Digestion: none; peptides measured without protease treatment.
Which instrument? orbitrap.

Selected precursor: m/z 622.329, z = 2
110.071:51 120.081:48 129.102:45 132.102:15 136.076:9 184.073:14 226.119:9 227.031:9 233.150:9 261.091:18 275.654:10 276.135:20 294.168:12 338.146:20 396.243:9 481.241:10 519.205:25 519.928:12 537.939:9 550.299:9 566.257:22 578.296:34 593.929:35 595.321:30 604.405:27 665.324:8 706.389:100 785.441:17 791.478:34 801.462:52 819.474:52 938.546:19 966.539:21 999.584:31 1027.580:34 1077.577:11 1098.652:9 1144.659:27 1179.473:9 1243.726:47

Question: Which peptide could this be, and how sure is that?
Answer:
#1 HRFHKIFQM	secure

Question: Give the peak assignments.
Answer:
294.168	b2
578.296	b4
706.389	b5
819.474	b6
966.539	b7
261.091	y2-NH3
801.462	b6-H2O
1077.577	b8-NH3
550.299	a4
791.478	a6
938.546	a7
276.135	internal-FQ
110.071	H immonium
120.081	F immonium

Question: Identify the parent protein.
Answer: Ubiquitin carboxyl-terminal hydrolase 4 (USP4, Q13107), residues 541 to 549.

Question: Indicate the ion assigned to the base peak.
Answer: For m/z 706.389, the assignment is b5: the first 5 residues (HRFHK), charge 1+.